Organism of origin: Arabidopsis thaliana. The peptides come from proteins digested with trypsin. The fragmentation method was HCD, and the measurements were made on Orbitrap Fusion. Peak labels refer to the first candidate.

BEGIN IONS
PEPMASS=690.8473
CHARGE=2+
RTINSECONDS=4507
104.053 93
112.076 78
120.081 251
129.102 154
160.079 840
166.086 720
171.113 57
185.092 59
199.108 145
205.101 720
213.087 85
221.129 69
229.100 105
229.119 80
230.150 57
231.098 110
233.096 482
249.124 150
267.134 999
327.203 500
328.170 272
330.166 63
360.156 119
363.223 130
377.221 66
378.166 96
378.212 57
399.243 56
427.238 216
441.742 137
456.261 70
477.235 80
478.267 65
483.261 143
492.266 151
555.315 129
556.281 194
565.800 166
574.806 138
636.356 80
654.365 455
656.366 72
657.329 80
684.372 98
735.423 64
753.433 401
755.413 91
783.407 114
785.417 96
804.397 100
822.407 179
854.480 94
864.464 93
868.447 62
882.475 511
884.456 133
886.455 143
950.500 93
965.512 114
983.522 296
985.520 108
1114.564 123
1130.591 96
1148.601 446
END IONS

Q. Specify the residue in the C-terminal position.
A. That is phenylalanine (F).

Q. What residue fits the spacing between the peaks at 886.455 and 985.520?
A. The distance between the peaks is 99.065, which fits the residue mass of valine (V), 99.068.

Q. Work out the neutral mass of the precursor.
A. The m/z less the proton mass (1.00728), all multiplied by 2, is 1379.680 Da.

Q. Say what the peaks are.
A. 166.09 [y1 +F]; 267.13 [y2 +T]; 822.41 [y7]; 950.50 [y8 +K]; 1148.60 [y10 +PT]; 574.81 [y10++]; 233.10 [b2 +MT]; 886.46 [b8]; 985.52 [b9 +V]; 1114.56 [b10 +E]; 249.12 [y2-H2O]; 378.17 [y3-H2O]; 477.24 [y4-H2O]; 804.40 [y7-H2O]; 1130.59 [y10-H2O]; 565.80 [y10-H2O++]; 868.45 [b8-H2O]; 205.10 [a2]; 171.11 [internal-TP-CO]; 199.11 [internal-TP]; 213.09 [internal-ET-H2O]; 229.10 [internal-PM]; 229.12 [internal-VE]; 230.15 [internal-TK]; 231.10 [internal-ET]; 327.20 [internal-PTK]; 328.17 [internal-PMV]; 330.17 [internal-VET]; 427.24 [internal-PMVV]; 456.26 [internal-KPMV]; 556.28 [internal-PMVVE]; 654.37 [internal-PTKPMV]; 657.33 [internal-PMVVET]; 104.05 [imm M]; 120.08 [imm F]

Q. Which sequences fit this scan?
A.
1. MTPTKPMVVETF (confident)

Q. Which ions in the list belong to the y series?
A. y1, y2, y7, y8 and y10.